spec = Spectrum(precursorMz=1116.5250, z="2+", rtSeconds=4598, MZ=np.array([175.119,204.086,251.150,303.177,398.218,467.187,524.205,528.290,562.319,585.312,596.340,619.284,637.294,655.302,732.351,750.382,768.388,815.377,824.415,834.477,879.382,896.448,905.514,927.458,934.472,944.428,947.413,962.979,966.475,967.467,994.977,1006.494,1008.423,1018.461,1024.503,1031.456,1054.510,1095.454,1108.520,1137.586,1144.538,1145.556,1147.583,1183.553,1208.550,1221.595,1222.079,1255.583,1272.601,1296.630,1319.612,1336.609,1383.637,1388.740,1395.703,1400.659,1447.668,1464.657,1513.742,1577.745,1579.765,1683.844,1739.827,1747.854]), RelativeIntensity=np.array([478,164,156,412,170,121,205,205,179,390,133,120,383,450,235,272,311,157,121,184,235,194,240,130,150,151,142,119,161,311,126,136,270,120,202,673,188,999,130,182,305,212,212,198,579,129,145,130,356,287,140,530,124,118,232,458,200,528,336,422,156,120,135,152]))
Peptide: DGAGPSGLLQQISEM[+15.9949]M[+15.9949]GPQGAR, confident, 99%
PTMs: oxidation on M15 and oxidation on M16
Formula: C90H150N28O34S2
Bonds covered: 15 of 21
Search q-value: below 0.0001
Matched peaks:
- y1, 175.12
- y3, 303.18
- b6-H2O, 467.19
- b7-H2O, 524.21
- y5, 528.29
- y6, 585.31
- internal PSGLLQ, 596.34
- b8-H2O, 637.29
- b8, 655.30
- y7, 732.35
- b9-H2O, 750.38
- b9, 768.39
- y8, 879.38
- b10, 896.45
- y18-CH4SO 2+, 934.47
- y9-CH4SO, 944.43
- y19-CH4SO 2+, 962.98
- y18 2+, 966.48
- y19 2+, 994.98
- b11-H2O, 1006.49
- y9, 1008.42
- b11, 1024.50
- y10-CH4SO, 1031.46
- y10, 1095.45
- b12, 1137.59
- y11-CH4SO, 1144.54
- y11, 1208.55
- y12-CH4SO, 1272.60
- y12, 1336.61
- y13-CH4SO, 1400.66
- y13, 1464.66
- y14-CH4SO, 1513.74
- y14, 1577.75
- y16-CH4SO, 1683.84
- y16, 1747.85

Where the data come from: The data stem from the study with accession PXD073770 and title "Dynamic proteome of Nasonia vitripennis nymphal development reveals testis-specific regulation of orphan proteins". The biological material was derived from Nasonia vitripennis. The digest was prepared with trypsin. Instrument used: Q Exactive HF.